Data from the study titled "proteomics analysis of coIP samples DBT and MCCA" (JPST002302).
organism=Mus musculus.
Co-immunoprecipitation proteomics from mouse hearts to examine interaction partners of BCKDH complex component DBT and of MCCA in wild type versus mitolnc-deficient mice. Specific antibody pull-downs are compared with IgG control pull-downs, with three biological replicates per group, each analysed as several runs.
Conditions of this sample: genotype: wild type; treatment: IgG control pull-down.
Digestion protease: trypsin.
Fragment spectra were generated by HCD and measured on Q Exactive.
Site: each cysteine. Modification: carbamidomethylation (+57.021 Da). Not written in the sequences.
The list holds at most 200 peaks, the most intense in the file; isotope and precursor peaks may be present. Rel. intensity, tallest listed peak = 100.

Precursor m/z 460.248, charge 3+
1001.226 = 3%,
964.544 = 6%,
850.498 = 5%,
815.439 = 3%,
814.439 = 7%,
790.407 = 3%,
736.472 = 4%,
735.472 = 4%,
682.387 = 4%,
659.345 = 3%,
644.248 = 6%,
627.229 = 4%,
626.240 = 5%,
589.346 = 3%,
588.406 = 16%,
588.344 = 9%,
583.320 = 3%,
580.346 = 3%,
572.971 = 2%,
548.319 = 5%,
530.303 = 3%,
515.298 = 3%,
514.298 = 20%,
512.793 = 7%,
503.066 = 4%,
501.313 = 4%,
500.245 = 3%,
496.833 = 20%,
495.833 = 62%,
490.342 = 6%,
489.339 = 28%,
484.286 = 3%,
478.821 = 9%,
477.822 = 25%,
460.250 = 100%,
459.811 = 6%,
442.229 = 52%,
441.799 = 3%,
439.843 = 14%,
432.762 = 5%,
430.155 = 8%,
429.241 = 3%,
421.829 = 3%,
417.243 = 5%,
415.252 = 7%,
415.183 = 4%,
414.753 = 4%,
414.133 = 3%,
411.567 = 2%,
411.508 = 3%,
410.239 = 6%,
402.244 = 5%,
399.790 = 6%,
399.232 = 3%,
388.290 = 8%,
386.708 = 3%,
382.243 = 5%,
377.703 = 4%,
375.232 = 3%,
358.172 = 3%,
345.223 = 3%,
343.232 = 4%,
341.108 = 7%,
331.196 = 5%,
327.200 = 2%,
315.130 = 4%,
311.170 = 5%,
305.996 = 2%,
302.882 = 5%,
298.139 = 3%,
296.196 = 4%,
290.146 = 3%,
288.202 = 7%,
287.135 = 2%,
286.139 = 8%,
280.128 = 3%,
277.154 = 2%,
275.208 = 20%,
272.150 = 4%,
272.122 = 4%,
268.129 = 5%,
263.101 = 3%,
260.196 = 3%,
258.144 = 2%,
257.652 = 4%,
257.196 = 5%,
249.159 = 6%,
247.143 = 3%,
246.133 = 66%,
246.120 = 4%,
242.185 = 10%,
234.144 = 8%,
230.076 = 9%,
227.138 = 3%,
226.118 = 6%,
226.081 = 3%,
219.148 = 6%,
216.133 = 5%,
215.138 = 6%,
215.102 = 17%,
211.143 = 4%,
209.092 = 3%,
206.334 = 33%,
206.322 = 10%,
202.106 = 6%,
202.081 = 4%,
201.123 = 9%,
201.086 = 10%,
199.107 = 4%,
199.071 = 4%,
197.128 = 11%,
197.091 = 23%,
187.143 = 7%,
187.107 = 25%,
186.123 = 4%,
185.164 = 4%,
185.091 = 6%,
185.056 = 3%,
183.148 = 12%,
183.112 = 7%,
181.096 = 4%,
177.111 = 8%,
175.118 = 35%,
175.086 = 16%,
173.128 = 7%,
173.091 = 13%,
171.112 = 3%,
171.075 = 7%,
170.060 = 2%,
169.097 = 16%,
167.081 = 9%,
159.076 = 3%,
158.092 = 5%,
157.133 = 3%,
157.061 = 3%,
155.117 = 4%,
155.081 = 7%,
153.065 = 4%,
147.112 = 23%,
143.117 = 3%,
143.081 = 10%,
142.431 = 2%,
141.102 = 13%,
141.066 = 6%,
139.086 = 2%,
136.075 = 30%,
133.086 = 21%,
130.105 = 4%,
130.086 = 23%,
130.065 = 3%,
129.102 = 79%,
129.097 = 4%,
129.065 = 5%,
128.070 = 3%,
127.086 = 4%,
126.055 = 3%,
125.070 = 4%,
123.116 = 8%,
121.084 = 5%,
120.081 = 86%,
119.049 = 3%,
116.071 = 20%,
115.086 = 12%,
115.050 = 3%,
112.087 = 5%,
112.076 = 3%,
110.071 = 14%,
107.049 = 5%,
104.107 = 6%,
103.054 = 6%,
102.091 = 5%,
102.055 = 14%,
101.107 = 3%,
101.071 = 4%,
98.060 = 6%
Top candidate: (+26)-TSAENDFVTIKK - likely
Precursor neutral mass: 1377.722 Da
Annotated peaks: immonium K = 101.107; immonium E = 102.055; immonium F = 120.081; immonium F M+1 = 121.084; b(1) = 128.070; y(1)-H2O = 129.102; y(1)-NH3 = 130.086; y(1)-H2O M+1 = 130.105; y(1) = 147.112; a(2) = 187.107; b(2)-H2O = 197.091; b(2) = 215.102; y(2)-H2O = 257.196; a(3) = 258.144; b(3)-H2O = 268.129; y(2) = 275.208; b(3) = 286.139; internal AEN = 315.130; internal TIK = 343.232; y(3) = 388.290; b(4) = 415.183; y(7)-NH3(2+) = 417.243; internal AEND = 430.155; y(4) = 489.339; y(4) M+1 = 490.342; y(5) = 588.406; b(6)-H2O = 626.240; b(6)-NH3 = 627.229; b(6) = 644.248; y(6) = 735.472; y(7) = 850.498; y(8) = 964.544